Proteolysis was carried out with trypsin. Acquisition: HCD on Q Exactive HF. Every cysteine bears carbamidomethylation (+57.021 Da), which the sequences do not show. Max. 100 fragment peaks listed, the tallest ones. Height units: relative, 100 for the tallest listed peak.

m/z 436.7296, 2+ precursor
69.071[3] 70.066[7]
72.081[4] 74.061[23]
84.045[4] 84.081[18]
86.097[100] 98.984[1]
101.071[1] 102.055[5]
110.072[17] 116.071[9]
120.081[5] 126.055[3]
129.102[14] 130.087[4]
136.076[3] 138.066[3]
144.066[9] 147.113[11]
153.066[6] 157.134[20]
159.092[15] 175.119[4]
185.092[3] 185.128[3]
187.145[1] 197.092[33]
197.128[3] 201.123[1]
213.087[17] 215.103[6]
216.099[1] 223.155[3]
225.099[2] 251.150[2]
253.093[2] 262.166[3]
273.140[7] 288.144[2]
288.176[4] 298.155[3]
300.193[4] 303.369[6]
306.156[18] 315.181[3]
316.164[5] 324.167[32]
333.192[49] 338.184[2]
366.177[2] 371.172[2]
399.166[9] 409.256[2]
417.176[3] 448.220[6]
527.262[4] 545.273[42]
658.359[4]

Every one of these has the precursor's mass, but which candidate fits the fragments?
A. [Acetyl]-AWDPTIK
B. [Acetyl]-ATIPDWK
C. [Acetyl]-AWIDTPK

Answer B: [Acetyl]-ATIPDWK. b and y ions matched: 1 for A, 7 for B and 1 for C.

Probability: 99%
Interpreted peaks:
| m/z | ion |
|---|---|
| 70.066 | Imm-P |
| 74.061 | Imm-T |
| 84.081 | Imm-K-NH3 |
| 86.097 | Imm-L/I |
| 129.102 | y1-H2O |
| 130.087 | y1-NH3 |
| 147.113 | y1 |
| 159.092 | Imm-W |
| 185.092 | internal PD-CO |
| 197.092 | b2-H2O |
| 213.087 | internal PD |
| 215.103 | b2 |
| 273.140 | y4^2+ |
| 300.193 | a3 |
| 315.181 | y2-H2O |
| 316.164 | y2-NH3 |
| 333.192 | y2 |
| 399.166 | internal PDW |
| 448.220 | y3 |
| 527.262 | y4-H2O |
| 545.273 | y4 |
| 658.359 | y5 |